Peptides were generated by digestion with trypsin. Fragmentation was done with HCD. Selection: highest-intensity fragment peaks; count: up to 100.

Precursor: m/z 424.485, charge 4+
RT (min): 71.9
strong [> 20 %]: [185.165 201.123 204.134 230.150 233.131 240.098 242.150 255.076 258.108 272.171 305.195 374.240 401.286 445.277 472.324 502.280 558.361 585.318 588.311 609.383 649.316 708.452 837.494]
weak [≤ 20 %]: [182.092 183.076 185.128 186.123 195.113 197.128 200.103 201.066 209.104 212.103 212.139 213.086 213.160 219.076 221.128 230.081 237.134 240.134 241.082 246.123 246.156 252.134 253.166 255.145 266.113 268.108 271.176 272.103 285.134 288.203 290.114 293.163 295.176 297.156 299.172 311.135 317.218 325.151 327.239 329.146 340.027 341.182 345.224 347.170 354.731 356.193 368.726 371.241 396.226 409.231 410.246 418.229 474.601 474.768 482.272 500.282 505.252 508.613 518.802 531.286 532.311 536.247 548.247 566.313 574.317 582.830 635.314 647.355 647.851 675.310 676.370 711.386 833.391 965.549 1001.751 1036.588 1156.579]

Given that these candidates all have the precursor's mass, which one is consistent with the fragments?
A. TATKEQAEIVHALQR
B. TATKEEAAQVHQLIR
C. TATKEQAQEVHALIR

Select C (TATKEQAQEVHALIR).

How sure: secure
Annotated peaks:
- 288.203: y2
- 401.286: y3
- 472.324: y4
- 609.383: y5
- 305.195: y5++
- 708.452: y6
- 354.731: y6++
- 837.494: y7
- 965.549: y8
- 1036.588: y9
- 518.802: y9++
- 582.830: y10++
- 647.355: y11++
- 474.601: y12+++
- 271.176: y2-NH3
- 410.246: y7-H2O++
- 474.768: y8-NH3++
- 574.317: y10-NH3++
- 311.135: int EQA-H2O
- 329.146: int EQA
- 647.851: y11++ iso1